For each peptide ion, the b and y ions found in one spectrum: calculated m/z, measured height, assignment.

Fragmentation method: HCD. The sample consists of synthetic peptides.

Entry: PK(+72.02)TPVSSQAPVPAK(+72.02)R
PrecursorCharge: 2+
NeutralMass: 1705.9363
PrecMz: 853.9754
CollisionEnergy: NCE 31
peak_list:
  - [175.12, 36, "y1"]
  - [298.18, 100, "b2"]
  - [375.24, 4, "y2"]
  - [399.22, 71, "b3"]
  - [496.28, 7, "b4"]
  - [543.32, 35, "y4"]
  - [595.34, 12, "b5"]
  - [642.39, 2, "y5"]
  - [654.87, 3, "y12^2"]
  - [682.38, 4, "b6"]
  - [705.39, 2, "y13^2"]
  - [739.45, 70, "y6"]
  - [810.48, 24, "y7"]
  - [897.47, 5, "b8"]
  - [938.54, 10, "y8"]
  - [968.50, 1, "b9"]
  - [1025.57, 13, "y9"]
  - [1065.56, 1, "b10"]
  - [1112.61, 25, "y10"]
  - [1164.63, 4, "b11"]
  - [1211.67, 4, "y11"]
  - [1308.73, 72, "y12"]
  - [1332.72, 1, "b13"]
  - [1409.77, 27, "y13"]
  - [1609.89, 2, "y14"]

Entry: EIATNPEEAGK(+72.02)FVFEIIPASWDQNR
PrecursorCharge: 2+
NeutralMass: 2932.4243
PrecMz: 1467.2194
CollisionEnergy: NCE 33
peak_list:
  - [175.12, 9, "y1"]
  - [243.13, 4, "b2"]
  - [289.16, 3, "y2"]
  - [314.17, 2, "b3"]
  - [417.22, 22, "y3"]
  - [532.25, 5, "y4"]
  - [718.33, 4, "y5"]
  - [805.36, 7, "y6"]
  - [876.40, 3, "y7"]
  - [955.44, 3, "b9"]
  - [973.45, 100, "y8"]
  - [1086.53, 18, "y9"]
  - [1199.62, 8, "y10"]
  - [1201.60, 4, "b21^2"]
  - [1212.57, 2, "b11"]
  - [1328.66, 8, "y11"]
  - [1475.73, 13, "y12"]
  - [1574.80, 6, "y13"]
  - [1721.86, 4, "y14"]

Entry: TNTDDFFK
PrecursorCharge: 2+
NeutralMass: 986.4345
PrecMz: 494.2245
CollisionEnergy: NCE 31
peak_list:
  - [147.11, 59, "y1"]
  - [216.10, 65, "b2"]
  - [294.18, 44, "y2"]
  - [317.15, 3, "b3"]
  - [441.25, 33, "y3"]
  - [556.28, 41, "y4"]
  - [671.30, 33, "y5"]
  - [772.35, 100, "y6"]
  - [886.39, 16, "y7"]

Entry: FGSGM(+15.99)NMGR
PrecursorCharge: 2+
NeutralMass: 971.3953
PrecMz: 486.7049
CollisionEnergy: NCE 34
peak_list:
  - [175.12, 100, "y1"]
  - [205.10, 69, "b2"]
  - [232.14, 26, "y2"]
  - [239.12, 2, "y4^2"]
  - [292.13, 8, "b3"]
  - [312.63, 9, "y5^2"]
  - [341.14, 4, "y6^2"]
  - [363.18, 12, "y3"]
  - [384.66, 5, "y7^2"]
  - [477.22, 32, "y4"]
  - [624.26, 21, "y5"]
  - [681.28, 30, "y6"]
  - [768.31, 40, "y7"]
  - [825.33, 69, "y8"]

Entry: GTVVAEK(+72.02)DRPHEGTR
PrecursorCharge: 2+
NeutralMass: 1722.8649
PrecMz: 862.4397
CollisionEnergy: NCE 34
peak_list:
  - [159.08, 7, "b2"]
  - [175.12, 34, "y1"]
  - [258.14, 29, "b3"]
  - [276.17, 3, "y2"]
  - [333.19, 65, "y3"]
  - [357.21, 14, "b4"]
  - [426.73, 100, "y7^2"]
  - [428.25, 8, "b5"]
  - [462.23, 10, "y4"]
  - [484.24, 3, "y8^2"]
  - [557.29, 4, "b6"]
  - [584.30, 33, "y9^2"]
  - [599.29, 6, "y5"]
  - [648.82, 4, "y10^2"]
  - [684.34, 6, "y11^2"]
  - [696.34, 74, "y6"]
  - [696.35, 74, "b12^2"]
  - [724.86, 3, "b13^2"]
  - [733.87, 7, "y12^2"]
  - [757.41, 4, "b7"]
  - [775.38, 5, "b14^2"]
  - [783.41, 5, "y13^2"]
  - [833.93, 1, "y14^2"]
  - [852.44, 36, "y7"]
  - [872.44, 10, "b8"]
  - [967.47, 3, "y8"]
  - [1028.54, 30, "b9"]
  - [1167.59, 2, "y9"]
  - [1262.65, 10, "b11"]
  - [1296.63, 2, "y10"]
  - [1367.67, 5, "y11"]
  - [1391.69, 33, "b12"]
  - [1448.71, 3, "b13"]
  - [1466.73, 2, "y12"]
  - [1549.76, 11, "b14"]

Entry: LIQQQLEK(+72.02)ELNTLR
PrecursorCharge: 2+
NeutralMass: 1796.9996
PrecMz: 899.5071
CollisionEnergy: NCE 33
peak_list:
  - [175.12, 25, "y1"]
  - [227.18, 20, "b2"]
  - [288.20, 11, "y2"]
  - [355.23, 27, "b3"]
  - [389.25, 17, "y3"]
  - [473.27, 2, "y7^2"]
  - [483.29, 10, "b4"]
  - [503.29, 34, "y4"]
  - [594.34, 6, "y9^2"]
  - [611.35, 11, "b5"]
  - [616.38, 38, "y5"]
  - [705.39, 2, "b11^2"]
  - [722.39, 1, "y11^2"]
  - [724.44, 4, "b6"]
  - [745.42, 49, "y6"]
  - [786.42, 1, "y12^2"]
  - [853.48, 1, "b7"]
  - [945.54, 74, "y7"]
  - [1053.59, 1, "b8"]
  - [1074.58, 99, "y8"]
  - [1182.64, 2, "b9"]
  - [1187.66, 100, "y9"]
  - [1315.72, 70, "y10"]
  - [1409.76, 4, "b11"]
  - [1443.78, 54, "y11"]
  - [1571.84, 21, "y12"]